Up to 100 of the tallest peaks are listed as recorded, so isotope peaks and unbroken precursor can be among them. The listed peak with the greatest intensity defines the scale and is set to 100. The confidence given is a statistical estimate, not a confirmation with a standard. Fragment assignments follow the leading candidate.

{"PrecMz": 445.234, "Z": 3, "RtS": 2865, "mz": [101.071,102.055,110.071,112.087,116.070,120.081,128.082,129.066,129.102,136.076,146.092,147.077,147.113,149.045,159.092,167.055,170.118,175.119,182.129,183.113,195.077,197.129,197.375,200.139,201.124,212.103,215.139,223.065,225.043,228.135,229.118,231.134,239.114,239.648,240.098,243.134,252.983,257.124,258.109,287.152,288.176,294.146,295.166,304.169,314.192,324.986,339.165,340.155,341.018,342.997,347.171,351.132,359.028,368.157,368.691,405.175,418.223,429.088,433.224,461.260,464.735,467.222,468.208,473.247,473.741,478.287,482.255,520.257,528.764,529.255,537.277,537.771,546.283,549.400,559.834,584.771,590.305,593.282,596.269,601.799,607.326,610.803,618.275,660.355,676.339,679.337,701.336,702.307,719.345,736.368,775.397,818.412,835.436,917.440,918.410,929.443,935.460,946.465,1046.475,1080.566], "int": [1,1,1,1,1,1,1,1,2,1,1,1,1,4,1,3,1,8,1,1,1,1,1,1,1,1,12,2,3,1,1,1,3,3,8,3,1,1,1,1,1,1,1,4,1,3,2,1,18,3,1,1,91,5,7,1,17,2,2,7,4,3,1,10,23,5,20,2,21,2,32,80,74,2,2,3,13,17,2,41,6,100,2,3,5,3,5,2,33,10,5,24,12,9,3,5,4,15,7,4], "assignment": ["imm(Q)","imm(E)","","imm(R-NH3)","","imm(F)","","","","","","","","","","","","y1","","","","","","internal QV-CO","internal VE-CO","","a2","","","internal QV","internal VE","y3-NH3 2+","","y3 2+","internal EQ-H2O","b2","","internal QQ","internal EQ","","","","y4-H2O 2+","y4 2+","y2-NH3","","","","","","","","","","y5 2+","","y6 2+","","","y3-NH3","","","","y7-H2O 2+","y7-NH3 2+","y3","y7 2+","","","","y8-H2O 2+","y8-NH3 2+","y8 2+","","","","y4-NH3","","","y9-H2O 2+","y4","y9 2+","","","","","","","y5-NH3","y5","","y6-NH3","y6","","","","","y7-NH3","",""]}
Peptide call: LEQQVEEFRR
Confidence: firm, 99%
Runners-up: none close
Elemental formula: C57H92N18O19
Theoretical neutral mass: 1332.6786 Da
Share of listed intensity explained: 68%
Bonds covered: 8 of 9
Protein's organism: Mus musculus
Observed mass: 1332.680 Da
Specificity: one end was not made by the enzyme
Residues the ladder does not order: F8-R9

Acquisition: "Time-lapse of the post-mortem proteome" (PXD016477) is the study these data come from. Sampled organism(s): Mus musculus. This study follows the proteome of the mouse mandible (dentary) through post-mortem time to see which cellular pathways persist or change after death. Dentaries from adult male mice kept at 21 °C after death were collected at 1, 3, 6, 24, 96, 168 and 720 h post-mortem, with three or four dentaries per time point, and compared by label-free spectral counting. Conditions of this sample: strain: CBB6F1; material: mandible (dentary); genotype: wild type; treatment: post-mortem at 21 °C; time: 24 h post-mortem. Digestion enzyme: trypsin. The peptides were measured on Q Exactive.